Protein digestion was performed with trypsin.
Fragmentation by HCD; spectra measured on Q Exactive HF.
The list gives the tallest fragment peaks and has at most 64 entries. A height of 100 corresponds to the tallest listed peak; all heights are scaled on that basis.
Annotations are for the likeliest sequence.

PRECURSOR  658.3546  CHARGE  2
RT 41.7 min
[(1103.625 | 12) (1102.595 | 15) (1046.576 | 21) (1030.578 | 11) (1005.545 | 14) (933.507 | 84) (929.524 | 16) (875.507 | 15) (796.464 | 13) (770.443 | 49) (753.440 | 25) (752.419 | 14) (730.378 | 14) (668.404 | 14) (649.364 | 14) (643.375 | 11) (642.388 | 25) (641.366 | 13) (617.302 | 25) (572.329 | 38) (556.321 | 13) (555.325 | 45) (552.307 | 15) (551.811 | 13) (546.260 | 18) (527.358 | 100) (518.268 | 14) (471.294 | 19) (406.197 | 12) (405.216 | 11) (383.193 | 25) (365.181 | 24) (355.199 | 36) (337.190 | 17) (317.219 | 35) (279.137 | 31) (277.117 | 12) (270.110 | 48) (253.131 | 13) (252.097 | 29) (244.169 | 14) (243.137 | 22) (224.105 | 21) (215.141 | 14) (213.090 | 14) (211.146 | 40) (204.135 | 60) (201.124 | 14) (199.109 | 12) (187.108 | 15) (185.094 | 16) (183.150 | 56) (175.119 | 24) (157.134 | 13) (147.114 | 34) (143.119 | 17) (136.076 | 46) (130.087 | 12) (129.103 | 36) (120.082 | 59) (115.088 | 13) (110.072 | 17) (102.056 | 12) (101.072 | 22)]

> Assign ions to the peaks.
147.11 is y1 +K, 204.14 is y2 +G, 317.22 is y3 +L, 527.36 is y5 +PL, 642.39 is y6 +D, 770.44 is y7 +Q, 933.51 is y8 +Y, 572.33 is y10++ +PL, 270.11 is b3 +DGP, 383.19 is b4 +L, 546.26 is b5 +Y, 129.10 is y1-H2O, 130.09 is y1-NH3, 187.11 is y2-NH3, 252.10 is b3-H2O, 365.18 is b4-H2O, 355.20 is a4, 183.15 is internal PL-CO, 185.09 is internal DP-CO, 211.15 is internal PL, 213.09 is internal DP, 405.22 is internal LYQ, 101.07 is imm(Q), 136.08 is imm(Y)

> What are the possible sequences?
* DGPLYQDPLLGK (confidence 99%)

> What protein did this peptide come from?
Cubilin (CUBN, O60494), residues 652 to 663.

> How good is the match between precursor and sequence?
The calculated m/z comes out at 658.3483, for an error of +9.6 ppm.

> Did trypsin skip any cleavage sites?
Zero.